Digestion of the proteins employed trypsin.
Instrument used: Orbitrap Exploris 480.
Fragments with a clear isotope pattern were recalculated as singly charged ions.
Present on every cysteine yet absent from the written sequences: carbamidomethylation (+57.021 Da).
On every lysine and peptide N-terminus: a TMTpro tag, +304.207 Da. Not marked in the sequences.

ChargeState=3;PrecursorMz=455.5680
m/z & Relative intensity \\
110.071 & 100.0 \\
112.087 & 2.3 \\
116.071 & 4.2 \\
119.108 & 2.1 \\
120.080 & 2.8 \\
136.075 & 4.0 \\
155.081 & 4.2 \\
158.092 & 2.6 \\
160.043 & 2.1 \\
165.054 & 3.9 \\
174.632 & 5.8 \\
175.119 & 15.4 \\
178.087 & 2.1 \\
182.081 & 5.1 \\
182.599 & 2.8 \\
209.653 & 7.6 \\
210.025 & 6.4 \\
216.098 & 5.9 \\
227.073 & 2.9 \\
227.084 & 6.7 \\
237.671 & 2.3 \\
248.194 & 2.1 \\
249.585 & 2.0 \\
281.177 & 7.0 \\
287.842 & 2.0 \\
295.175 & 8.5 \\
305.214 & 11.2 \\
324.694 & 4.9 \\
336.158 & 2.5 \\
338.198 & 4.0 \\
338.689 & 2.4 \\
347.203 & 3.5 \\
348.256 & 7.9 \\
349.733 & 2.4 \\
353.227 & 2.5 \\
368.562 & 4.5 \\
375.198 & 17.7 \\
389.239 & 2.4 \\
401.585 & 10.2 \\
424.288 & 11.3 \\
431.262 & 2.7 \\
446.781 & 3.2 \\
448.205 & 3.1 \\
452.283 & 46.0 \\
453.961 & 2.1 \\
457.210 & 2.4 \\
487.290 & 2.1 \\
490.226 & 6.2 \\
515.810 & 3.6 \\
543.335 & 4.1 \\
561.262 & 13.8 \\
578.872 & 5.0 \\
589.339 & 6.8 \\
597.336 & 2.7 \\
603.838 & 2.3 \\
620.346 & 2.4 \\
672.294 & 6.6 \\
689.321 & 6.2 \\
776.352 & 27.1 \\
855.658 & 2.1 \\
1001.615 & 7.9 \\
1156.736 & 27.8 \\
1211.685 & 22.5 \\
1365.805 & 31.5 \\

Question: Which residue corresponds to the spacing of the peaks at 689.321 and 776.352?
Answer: The gap equals 87.031 and corresponds to serine (S), which has a residue mass of 87.032.

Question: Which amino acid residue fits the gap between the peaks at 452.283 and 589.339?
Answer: Subtraction gives 137.056, which matches the residue mass of histidine (H) (137.059).

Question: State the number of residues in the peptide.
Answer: The peptide has 9 residues.

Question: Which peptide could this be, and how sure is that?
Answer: FHSQADAER, confident

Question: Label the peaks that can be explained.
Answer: {"175.119": "y1 +R", "375.198": "y3 +AE", "490.226": "y4 +D", "561.262": "y5 +A", "689.321": "y6 +Q", "776.352": "y7 +S", "457.210": "y8^2 +H", "452.283": "b1 +F", "589.339": "b2 +H", "295.175": "b2^2", "338.689": "b3^2 +S", "158.092": "y1-NH3", "672.294": "y6-NH3", "336.158": "y6-H2O^2", "448.205": "y8-H2O^2", "424.288": "a1", "216.098": "int SQ", "110.071": "immonium H", "112.087": "immonium R-NH3", "120.080": "immonium F", "305.214": "whole tag"}

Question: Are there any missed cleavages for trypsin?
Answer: Count: 0.

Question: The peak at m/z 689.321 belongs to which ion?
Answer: Assignment for m/z 689.321: y6, i.e. the last 6 residues (QADAER), charge 1+.

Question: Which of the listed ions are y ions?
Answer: y1, y3, y4, y5, y6, y7 and y8.

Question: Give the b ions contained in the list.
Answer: b1, b2 and b3.